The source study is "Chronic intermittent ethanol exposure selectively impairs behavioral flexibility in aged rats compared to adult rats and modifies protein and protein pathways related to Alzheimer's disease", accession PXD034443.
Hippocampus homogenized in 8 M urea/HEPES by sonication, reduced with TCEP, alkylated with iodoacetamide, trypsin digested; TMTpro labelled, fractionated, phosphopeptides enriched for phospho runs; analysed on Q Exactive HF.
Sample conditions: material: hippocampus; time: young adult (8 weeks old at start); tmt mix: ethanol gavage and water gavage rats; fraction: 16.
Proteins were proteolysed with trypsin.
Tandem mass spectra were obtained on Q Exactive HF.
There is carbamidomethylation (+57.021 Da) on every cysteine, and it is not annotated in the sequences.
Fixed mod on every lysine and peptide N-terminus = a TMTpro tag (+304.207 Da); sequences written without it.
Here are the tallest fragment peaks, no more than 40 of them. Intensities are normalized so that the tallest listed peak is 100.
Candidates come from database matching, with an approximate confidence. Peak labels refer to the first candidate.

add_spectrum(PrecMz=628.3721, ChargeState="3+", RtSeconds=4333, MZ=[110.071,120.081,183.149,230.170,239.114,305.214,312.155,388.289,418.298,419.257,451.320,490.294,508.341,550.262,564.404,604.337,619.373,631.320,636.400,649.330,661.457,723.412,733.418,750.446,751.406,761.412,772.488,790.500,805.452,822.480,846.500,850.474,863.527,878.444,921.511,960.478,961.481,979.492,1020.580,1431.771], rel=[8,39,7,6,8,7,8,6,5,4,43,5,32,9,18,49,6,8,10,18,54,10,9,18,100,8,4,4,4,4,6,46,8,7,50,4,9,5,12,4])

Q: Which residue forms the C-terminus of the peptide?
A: Lysine (K).

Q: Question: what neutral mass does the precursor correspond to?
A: From (m/z − 1.00728) × 3 we get 1882.094 Da.

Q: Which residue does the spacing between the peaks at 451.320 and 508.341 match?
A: Between the peaks lies a gap of 57.021, matching glycine (G), for which the residue mass is 57.021.

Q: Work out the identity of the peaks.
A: 451.320 is y1, 508.341 is y2, 636.400 is y3, 750.446 is y4, 863.527 is y5, 419.257 is b1, 490.294 is b2, 604.337 is b3, 751.406 is b4, 850.474 is b5, 921.511 is b6, 1020.580 is b7, 619.373 is y3-NH3, 733.418 is y4-NH3, 846.500 is y5-NH3, 723.412 is a4, 822.480 is a5, 120.081 is immonium F, 305.214 is cleaved tag

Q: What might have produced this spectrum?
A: {"NANFVAVLNQGK": "99%"}

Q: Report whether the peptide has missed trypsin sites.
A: No.

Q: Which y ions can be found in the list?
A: y1, y2, y3, y4 and y5.